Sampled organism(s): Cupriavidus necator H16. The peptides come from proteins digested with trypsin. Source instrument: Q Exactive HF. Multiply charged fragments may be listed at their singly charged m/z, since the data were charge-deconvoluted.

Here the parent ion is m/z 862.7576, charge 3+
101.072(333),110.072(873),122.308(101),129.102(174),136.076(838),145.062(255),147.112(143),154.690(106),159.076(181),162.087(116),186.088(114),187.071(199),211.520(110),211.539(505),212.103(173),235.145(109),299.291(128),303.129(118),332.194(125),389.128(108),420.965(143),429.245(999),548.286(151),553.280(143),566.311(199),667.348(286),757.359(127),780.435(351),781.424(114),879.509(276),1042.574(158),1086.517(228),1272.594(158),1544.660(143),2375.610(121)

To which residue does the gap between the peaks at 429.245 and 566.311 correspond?
The residue matching the gap of 137.066 is histidine (H), residue mass 137.059.

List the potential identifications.
1. TGSGIHGFTLDADSGQYVLTHPNAK (prob. 99%)

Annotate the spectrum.
101.072 imm Q, 110.072 imm H, 129.102 y1-H2O, 136.076 imm Y, 145.062 int. GS, 147.112 y1, 159.076 b2, 186.088 int. GQ, 187.071 int. DA, 212.103 int. PN, 303.129 b4, 332.194 y3, 389.128 int. DADS, 429.245 y4, 553.280 b6, 566.311 y5, 667.348 y6, 757.359 b8, 780.435 y7, 879.509 y8, 1042.574 y9, 1086.517 b11, 1272.594 b13

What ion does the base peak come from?
At m/z 429.245: y4, corresponding to the last 4 residues (PNAK), charge 1+.

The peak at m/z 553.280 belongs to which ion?
The identity of the m/z 553.280 peak is b6: the first 6 residues (TGSGIH), charge 1+.